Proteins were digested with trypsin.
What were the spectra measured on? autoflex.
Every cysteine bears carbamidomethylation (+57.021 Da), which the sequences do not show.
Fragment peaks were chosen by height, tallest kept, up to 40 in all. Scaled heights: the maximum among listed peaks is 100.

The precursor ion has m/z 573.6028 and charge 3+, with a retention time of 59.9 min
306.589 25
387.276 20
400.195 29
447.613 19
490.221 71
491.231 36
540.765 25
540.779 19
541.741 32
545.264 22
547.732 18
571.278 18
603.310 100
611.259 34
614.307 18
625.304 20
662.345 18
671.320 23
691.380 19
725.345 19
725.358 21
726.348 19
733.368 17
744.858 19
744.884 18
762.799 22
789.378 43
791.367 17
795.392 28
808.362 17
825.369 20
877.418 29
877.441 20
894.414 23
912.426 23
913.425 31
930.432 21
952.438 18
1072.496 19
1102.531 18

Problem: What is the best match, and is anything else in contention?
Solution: ETFNHLTSWLEDAR - near certain, 99%

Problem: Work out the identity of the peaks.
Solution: y4 490.221, y5 603.310, b5-H2O 611.259, y10(2+) 614.307, y11(2+) 671.320, y12(2+) 744.858, y6 789.378, y13(2+) 795.392, b7-H2O 825.369, b8-H2O 912.426, b8 930.432